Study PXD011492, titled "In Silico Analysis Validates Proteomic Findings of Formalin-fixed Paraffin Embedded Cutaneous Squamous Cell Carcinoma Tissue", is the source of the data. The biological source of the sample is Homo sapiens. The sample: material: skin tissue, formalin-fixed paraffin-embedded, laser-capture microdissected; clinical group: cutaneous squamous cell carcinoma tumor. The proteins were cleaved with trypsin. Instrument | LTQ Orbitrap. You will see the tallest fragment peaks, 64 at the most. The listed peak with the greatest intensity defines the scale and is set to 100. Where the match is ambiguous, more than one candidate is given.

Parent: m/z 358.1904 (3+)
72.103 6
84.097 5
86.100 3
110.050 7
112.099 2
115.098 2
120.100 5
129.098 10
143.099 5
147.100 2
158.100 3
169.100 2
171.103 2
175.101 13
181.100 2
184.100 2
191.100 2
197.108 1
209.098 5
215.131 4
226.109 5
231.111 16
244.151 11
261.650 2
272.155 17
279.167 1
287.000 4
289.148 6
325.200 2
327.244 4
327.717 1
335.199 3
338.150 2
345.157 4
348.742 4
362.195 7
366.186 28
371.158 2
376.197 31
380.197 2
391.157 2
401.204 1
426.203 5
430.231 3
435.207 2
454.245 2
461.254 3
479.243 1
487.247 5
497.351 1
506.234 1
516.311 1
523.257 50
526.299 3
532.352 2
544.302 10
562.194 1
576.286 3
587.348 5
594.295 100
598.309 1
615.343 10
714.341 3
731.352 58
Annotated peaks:
- 366.186: y7 2+
- 376.197: y4
- 430.231: y8 2+
- 461.254: b4-H2O
- 487.247: y9 2+
- 506.234: y5-NH3
- 523.257: y5
- 576.286: y6-H2O
- 594.295: y6
- 714.341: y7-NH3
- 731.352: y7
Sequences that fit:
- VNKHAFSGGR (prob. 0.99)
Elemental formula: C46H73N17O13 | Theoretical neutral mass: 1071.5574 Da | Backbone bonds with an ion: 6 of 9 | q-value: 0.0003 | Taxon: Homo sapiens | Observed mass: 1071.549 Da | Stretches of unproven order: S7-R10